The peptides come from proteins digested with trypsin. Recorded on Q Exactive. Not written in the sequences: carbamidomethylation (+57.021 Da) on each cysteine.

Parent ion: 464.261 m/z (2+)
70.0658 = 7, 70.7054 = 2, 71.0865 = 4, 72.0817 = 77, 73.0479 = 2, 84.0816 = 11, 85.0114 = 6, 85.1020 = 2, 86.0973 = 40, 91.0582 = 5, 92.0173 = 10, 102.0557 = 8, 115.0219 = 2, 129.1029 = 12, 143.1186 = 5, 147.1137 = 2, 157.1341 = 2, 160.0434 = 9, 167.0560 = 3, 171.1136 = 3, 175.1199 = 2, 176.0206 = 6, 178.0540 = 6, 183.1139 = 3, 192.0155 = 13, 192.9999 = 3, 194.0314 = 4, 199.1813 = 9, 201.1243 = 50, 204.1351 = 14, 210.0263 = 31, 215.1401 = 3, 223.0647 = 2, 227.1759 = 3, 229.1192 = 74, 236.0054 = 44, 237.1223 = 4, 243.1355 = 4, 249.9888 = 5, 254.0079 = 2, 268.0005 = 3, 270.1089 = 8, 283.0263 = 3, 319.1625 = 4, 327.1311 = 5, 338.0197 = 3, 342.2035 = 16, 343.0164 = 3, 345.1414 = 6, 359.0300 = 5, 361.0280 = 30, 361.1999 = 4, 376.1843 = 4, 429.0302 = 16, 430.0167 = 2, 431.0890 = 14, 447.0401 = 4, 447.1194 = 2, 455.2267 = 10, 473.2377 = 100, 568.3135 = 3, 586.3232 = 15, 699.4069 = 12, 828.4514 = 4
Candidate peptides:
1. VEIIPGDGK (prob. 0.99)
Modified residues: none | Formula: C41H70N10O14 | Order not fixed by the main ion series: none
Ions assigned: y_1 (147.1137), y_2 (204.1351), y_3 (319.1625), y_4 (376.1843), y_5 (473.2377), y_5^2+ (237.1223), y_6 (586.3232), y_7 (699.4069), y_8 (828.4514), b_2 (229.1192), b_3 (342.2035), y_1-18 (129.1029), y_5-18 (455.2267), y_6-18 (568.3135), a_2 (201.1243), II-28 internal (199.1813), EI-28 internal (215.1401), II internal (227.1759), EI internal (243.1355), PGD internal (270.1089), PGDG internal (327.1311), imm P (70.0658), imm V (72.0817), imm K-17 (84.0816), imm L/I (86.0973), imm E (102.0557)